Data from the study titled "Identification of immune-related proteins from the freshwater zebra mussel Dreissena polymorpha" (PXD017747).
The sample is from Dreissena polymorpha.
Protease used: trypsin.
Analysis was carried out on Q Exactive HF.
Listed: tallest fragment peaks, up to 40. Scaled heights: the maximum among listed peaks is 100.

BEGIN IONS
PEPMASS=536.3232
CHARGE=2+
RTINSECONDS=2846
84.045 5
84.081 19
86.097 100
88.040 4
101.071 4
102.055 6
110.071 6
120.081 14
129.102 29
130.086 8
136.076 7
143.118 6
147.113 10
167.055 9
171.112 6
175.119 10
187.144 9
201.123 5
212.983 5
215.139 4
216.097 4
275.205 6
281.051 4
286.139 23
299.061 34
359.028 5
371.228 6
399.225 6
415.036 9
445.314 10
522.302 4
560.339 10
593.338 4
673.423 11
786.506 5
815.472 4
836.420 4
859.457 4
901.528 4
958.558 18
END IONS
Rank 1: IGDLIDGLKK
Confidence: firm
Theoretical neutral mass: 1070.6336 Da
Precursor mass error: -1.6 ppm
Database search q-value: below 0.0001
Protein: Integrin beta (DPMN_058430, A0A9D4C1R3)
Organism: Dreissena polymorpha
Precursor neutral mass: 1070.632 Da
Assigned peaks:
84.081	imm(K-NH3)
86.097	imm(L/I)
88.040	imm(D)
129.102	y1-H2O
130.086	y1-NH3
143.118	a2
147.113	y1
171.112	b2
275.205	y2
286.139	b3
371.228	a4
399.225	b4
445.314	y4
560.339	y5
673.423	y6
786.506	y7
901.528	y8
958.558	y9